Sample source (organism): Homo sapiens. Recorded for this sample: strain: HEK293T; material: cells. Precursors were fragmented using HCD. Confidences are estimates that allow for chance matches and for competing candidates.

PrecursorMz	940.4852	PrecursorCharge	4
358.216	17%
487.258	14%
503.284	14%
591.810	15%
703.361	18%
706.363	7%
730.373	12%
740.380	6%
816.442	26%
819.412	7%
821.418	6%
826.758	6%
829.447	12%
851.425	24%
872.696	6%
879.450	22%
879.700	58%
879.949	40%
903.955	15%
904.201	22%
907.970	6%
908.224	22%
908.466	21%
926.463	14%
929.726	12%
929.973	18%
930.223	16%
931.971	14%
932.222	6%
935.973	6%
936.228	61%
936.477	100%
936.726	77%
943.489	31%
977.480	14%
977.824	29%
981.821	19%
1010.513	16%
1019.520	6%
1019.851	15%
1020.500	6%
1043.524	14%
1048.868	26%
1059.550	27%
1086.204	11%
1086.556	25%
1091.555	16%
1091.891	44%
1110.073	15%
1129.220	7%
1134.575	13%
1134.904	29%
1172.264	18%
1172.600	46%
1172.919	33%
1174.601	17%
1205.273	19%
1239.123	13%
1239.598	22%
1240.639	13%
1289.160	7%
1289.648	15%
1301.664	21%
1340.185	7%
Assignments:
  503.284 y4+
  703.361 y6+ +AE
  816.442 y7+ +L
  591.810 y10++ +THQ
  1059.550 y19++
  1110.073 y20++ +T
  740.380 y20+++
  1174.601 y21++ +E
  1239.123 y22++ +E
  977.480 y27+++
  1010.513 y28+++ +V
  1048.868 y29+++ +D
  1091.555 y30+++ +K
  1134.575 y31+++ +E
  1172.264 y32+++ +L
  879.450 y32++++
  358.216 b3+ +MLL
  487.258 b4+ +E
  730.373 b6+ +KD
  829.447 b7+ +V
  943.489 b8+ +N
  706.363 b13++
  821.418 b15++ +ET
  1289.160 b24++
  981.821 b27+++ +THQ
  1019.520 b28+++ +L
  1086.204 b30+++ +AE
  926.463 b8-NH3+
  935.973 prec-H2O++++
  936.228 prec-NH3++++
  879.700 y32++++ isotope
  879.949 y32++++ 2nd isotope
  936.477 prec-NH3++++ isotope
  936.726 prec-NH3++++ 2nd isotope
  1019.851 b28+++ isotope
  1091.891 y30+++ isotope
  1134.904 y31+++ isotope
  1172.600 y32+++ isotope
Candidates, best first:
- MLLEKDVNPGGKEETPGQRPAVTETHQLAELNEK | 90%
Mass error: +4.6 ppm; Backbone bonds with an ion: 15 of 33; Source protein: Serine/arginine repetitive matrix protein 2 (SRRM2, Q9UQ35); Position in protein: 97-130; Organism: Homo sapiens; Neutral mass: 3757.912 Da; Order taken from the database: M1-L2, P9-K12, P16-E24, T25-Q27, A29-E30, L31-K34